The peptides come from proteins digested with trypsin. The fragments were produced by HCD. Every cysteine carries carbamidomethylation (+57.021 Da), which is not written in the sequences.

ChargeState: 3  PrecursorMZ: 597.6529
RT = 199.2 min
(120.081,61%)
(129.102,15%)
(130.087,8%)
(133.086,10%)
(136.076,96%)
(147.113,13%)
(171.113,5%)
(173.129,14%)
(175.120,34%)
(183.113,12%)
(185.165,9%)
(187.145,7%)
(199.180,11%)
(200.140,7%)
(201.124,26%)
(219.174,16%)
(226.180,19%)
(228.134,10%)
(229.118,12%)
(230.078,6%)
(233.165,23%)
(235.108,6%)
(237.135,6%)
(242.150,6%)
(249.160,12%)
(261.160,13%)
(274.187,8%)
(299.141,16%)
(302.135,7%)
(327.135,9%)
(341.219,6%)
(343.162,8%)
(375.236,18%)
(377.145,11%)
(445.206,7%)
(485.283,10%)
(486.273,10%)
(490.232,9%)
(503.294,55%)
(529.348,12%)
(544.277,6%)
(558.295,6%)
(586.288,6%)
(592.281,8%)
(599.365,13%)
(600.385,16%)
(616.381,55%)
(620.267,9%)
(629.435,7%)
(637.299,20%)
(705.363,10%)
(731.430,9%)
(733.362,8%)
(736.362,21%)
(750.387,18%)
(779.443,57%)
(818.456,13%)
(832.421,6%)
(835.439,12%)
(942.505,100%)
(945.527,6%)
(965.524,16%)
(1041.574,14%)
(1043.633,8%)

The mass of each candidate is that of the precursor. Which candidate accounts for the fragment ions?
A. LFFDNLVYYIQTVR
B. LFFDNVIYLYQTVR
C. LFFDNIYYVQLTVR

Option A, LFFDNLVYYIQTVR. Counting the matched b and y ions gives 11 for A, 9 for B and 8 for C.

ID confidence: 0.99
Assignments: 120.08 (immonium F) | 136.08 (immonium Y) | 173.13 (internal-TV-CO) | 175.12 (y1) | 183.11 (internal-TV-H2O) | 200.14 (internal-NL-CO) | 201.12 (internal-TV) | 228.13 (internal-NL) | 230.08 (internal-DN) | 233.17 (a2) | 242.15 (internal-IQ) | 261.16 (b2) | 274.19 (y2) | 299.14 (internal-YY-CO) | 327.14 (internal-YY) | 343.16 (internal-DNL) | 375.24 (y3) | 377.15 (internal-FDN) | 485.28 (y4-H2O) | 486.27 (y4-NH3) | 490.23 (internal-FDNL) | 503.29 (y4) | 616.38 (y5) | 620.27 (b5-NH3) | 637.30 (b5) | 733.36 (b6-NH3) | 750.39 (b6) | 779.44 (y6) | 832.42 (b7-NH3) | 942.51 (y7) | 1041.57 (y8)